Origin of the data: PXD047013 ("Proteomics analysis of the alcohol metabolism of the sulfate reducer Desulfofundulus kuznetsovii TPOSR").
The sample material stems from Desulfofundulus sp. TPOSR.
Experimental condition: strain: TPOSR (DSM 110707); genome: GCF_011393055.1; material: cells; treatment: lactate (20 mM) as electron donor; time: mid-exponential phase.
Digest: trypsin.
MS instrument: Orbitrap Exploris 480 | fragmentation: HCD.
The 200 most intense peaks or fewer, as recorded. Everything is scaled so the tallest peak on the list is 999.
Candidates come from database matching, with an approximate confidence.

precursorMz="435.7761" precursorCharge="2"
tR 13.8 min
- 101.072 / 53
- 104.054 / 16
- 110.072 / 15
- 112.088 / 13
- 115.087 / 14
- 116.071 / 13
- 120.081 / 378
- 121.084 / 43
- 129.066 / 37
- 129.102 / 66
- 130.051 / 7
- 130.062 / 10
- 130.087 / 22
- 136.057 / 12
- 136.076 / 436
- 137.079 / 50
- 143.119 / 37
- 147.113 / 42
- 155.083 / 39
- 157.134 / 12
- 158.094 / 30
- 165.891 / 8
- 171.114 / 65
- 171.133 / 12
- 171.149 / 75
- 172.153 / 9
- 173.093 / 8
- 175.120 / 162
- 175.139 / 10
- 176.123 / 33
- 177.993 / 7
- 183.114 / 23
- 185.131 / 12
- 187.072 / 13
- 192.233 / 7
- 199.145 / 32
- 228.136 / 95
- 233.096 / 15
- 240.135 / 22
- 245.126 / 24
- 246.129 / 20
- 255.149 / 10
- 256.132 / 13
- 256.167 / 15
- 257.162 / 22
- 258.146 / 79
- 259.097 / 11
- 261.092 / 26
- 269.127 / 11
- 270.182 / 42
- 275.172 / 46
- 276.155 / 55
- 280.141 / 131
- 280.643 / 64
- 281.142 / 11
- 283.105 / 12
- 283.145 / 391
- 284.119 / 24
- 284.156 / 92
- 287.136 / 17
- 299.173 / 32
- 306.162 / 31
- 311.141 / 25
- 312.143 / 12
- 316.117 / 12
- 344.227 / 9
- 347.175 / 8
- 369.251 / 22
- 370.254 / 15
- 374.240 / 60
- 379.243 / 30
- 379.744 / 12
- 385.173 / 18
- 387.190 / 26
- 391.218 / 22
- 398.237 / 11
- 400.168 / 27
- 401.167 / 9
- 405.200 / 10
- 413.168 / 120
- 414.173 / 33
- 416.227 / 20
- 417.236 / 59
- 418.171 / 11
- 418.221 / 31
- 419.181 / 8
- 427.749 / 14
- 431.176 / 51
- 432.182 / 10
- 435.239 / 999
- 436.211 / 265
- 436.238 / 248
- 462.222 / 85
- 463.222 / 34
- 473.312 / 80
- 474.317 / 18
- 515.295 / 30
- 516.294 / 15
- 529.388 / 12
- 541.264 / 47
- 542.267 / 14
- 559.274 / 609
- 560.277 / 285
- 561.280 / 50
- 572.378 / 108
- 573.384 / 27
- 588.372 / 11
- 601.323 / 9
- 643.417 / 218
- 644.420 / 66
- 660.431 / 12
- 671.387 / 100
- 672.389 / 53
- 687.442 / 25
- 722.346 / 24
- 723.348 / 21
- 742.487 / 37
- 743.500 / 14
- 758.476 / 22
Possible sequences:
1. GAVAVVVQK (prob. 0.99)
Mods: none | Elemental formula: C39H71N11O11 | Calculated mass: 869.5335 Da | Explained intensity: 15% | Bond coverage: 7 of 8 | Observed mass: 869.538 Da
Peak assignments: 101.072 (a2), 129.066 (b2), 129.102 (y1-H2O), 130.087 (y1-NH3), 147.113 (y1), 228.136 (b3), 257.162 (y2-H2O), 258.146 (y2-NH3), 275.172 (y2), 299.173 (b4), 374.240 (y3), 398.237 (b5), 473.312 (y4), 474.317 (y4 iso1), 572.378 (y5), 573.384 (y5 iso1), 643.417 (y6), 644.420 (y6 iso1), 742.487 (y7)